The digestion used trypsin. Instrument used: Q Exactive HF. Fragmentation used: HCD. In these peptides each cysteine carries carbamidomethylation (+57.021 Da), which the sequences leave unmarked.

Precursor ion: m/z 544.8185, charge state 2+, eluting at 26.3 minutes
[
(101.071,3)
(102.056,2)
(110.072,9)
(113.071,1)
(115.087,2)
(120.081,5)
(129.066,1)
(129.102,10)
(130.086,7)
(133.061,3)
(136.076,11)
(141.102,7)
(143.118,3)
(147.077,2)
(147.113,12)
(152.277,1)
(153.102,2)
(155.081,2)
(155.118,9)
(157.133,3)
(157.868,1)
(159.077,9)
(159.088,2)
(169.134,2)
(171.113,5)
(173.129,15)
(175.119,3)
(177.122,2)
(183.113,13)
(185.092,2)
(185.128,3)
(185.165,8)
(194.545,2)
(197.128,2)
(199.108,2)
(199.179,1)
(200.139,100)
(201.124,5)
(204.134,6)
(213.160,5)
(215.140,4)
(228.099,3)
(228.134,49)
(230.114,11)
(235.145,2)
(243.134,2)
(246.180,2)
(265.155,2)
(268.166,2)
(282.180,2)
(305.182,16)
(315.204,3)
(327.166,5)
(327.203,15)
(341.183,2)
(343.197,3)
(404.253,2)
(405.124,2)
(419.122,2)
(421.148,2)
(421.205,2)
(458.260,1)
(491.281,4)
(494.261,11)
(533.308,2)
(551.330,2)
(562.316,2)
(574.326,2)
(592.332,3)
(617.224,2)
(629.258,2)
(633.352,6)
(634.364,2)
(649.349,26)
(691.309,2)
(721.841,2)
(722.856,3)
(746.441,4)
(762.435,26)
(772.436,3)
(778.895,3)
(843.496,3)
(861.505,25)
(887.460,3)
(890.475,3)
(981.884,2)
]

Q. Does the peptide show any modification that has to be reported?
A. None to report.

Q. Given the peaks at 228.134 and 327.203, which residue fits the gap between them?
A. The spacing of 99.069 matches valine (V), whose residue mass is 99.068.

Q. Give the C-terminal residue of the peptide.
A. That is lysine (K).

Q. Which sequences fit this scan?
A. NIVIGTSVTGK
Confidence: confident, 99%
Alternative assignments: none

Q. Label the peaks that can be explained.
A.
a2+ 200.14
b2+ 228.13
y7+ 649.35
y8+ 762.44
y9+ 861.51
y3+ 305.18
internal VT-CO 173.13
b3+ 327.20
internal VT-H2O 183.11
y1+ 147.11
y1-H2O+ 129.10
internal GT 159.08
internal IV-CO 185.17
y1-NH3+ 130.09
y2+ 204.13
internal IV 213.16
internal VT 201.12
internal IG 171.11
y5+ 491.28
internal IG-CO 143.12
y6+ 592.33
y9-H2O+ 843.50
y4+ 404.25

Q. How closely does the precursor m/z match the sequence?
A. Against the calculated m/z of 544.8191, the error is -1.2 ppm.